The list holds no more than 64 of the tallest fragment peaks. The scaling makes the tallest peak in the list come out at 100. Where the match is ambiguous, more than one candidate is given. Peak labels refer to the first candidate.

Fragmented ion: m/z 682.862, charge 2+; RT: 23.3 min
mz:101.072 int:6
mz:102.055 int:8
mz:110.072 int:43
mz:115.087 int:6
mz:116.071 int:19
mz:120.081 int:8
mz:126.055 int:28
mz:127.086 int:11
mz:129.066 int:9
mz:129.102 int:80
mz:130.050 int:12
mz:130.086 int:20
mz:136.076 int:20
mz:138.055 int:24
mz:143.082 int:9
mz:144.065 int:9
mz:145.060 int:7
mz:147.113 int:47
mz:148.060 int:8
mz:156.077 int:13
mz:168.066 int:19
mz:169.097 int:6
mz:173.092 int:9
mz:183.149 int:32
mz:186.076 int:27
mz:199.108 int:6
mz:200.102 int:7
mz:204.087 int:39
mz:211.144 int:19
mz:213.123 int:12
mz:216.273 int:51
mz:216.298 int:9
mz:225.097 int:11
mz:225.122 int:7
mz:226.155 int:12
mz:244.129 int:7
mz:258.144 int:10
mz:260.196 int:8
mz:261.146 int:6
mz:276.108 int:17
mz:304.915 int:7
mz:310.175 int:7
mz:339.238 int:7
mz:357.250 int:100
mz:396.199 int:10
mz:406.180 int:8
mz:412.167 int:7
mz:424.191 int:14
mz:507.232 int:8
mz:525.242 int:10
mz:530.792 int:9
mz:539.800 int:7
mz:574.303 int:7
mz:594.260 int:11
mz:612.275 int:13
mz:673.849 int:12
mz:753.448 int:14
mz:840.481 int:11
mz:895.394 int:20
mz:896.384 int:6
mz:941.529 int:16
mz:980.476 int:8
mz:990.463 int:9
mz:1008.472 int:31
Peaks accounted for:
147.113	y1+ +K
260.196	y2+ +I
357.250	y3+ +P
753.448	y7+
840.481	y8+ +S
941.529	y9+ +T
539.800	y10++ +H
129.066	b2+ +GA
200.102	b3+ +A
424.191	b5+ +SH
525.242	b6+ +T
612.275	b7+ +S
895.394	b10+ +PEG
1008.472	b11+ +I
129.102	y1-H2O+
130.086	y1-NH3+
339.238	y3-H2O+
530.792	y10-H2O++
574.303	y11-H2O++
406.180	b5-H2O+
507.232	b6-H2O+
594.260	b7-H2O+
990.463	b11-H2O+
101.072	a2+
396.199	a5+
980.476	a11+
673.849	precursor-H2O++
115.087	internal AA-CO
143.082	internal AA
183.149	internal IP-CO
211.144	internal IP
225.097	internal SH
102.055	immonium E
110.072	immonium H
ID: GAASHTSPEGIPIK
Confidence: very high, 99%
Modified residues: none; Explained intensity: 60%; Backbone bonds with an ion: 10 of 13; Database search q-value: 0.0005

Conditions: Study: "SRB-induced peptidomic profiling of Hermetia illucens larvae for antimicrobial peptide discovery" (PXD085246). The origin of the sample is Hermetia illucens. Sample conditions: material: whole larvae; time: fifth-instar larvae, 24 h after challenge; treatment: untreated control; extract: 8 M urea lysate, ultrafiltration filtrate (peptides). No protease digestion was performed before the peptides were measured. Measured on Q Exactive HF-X (HCD).